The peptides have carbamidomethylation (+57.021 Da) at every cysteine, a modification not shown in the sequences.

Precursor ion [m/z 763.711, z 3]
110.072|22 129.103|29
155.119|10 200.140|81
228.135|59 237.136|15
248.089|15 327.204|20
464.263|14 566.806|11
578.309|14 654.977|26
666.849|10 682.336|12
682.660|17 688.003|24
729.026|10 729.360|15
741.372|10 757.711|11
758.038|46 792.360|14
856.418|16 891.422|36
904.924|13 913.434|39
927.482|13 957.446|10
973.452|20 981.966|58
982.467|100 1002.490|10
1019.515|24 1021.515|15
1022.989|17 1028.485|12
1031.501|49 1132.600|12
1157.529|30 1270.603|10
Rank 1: NIVHNYSEAEIKVREATSND (99%)
Molecular formula: C96H153N29O36 | Intensity explained: 90% | Bond coverage: 13 of 19 | Precursor neutral mass: 2288.111 Da
Annotation:
110.072|22[imm. H] 129.103|29[unknown]
155.119|10[unknown] 200.140|81[a2]
228.135|59[b2] 237.136|15[internal VH]
248.089|15[y2] 327.204|20[b3]
464.263|14[b4] 566.806|11[y10^2]
578.309|14[b5] 654.977|26[y17^3]
666.849|10[y12^2] 682.336|12[unknown]
682.660|17[unknown] 688.003|24[y18^3]
729.026|10[unknown] 729.360|15[unknown]
741.372|10[b6] 757.711|11[precursor-H2O^3]
758.038|46[precursor-NH3^3] 792.360|14[y7]
856.418|16[y15^2] 891.422|36[y8]
904.924|13[y16-NH3^2] 913.434|39[y16^2]
927.482|13[b16^2] 957.446|10[b8]
973.452|20[y17-NH3^2] 981.966|58[y17^2]
982.467|100[y17^2 isotope] 1002.490|10[y9-NH3]
1019.515|24[y9] 1021.515|15[b18^2]
1022.989|17[y18-NH3^2] 1028.485|12[b9]
1031.501|49[y18^2] 1132.600|12[y10]
1157.529|30[b10] 1270.603|10[b11]

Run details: The sample was taken from Homo sapiens. Fragmentation technique: HCD.